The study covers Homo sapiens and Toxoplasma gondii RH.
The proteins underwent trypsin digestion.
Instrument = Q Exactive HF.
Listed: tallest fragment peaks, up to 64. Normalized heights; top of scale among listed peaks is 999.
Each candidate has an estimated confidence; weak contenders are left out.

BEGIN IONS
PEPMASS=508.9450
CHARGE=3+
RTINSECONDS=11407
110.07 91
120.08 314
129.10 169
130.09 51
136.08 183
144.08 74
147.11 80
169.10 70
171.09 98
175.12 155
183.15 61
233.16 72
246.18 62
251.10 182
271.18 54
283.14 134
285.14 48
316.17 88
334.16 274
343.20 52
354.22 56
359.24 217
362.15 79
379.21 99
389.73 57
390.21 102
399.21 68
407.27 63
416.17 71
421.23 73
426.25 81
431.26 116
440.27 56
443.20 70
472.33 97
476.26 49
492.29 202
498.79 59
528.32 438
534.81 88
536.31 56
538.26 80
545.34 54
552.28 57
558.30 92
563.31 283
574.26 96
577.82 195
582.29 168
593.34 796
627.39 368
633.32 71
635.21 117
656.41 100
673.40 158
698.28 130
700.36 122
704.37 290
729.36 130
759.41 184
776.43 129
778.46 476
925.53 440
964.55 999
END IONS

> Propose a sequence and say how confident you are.
- QEISAAFK[Carbamidomethyl]TLFGR, probability 90%

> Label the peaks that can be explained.
120.08 = imm F, 175.12 = y1, 343.20 = a3, 379.21 = y3, 389.73 = y6++, 492.29 = y4, 498.79 = y8++, 577.82 = y10++, 582.29 = b6-H2O, 593.34 = y5, 729.36 = b7-H2O, 778.46 = y6, 925.53 = y7

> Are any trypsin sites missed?
Zero missed sites.

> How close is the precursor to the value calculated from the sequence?
Error in ppm: +2.3 (calculated m/z 508.9438).

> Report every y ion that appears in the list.
y1, y3, y4, y5, y6, y7, y8 and y10.

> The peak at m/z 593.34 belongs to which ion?
m/z 593.34, ion y5, the last 5 residues (TLFGR), charge 1+.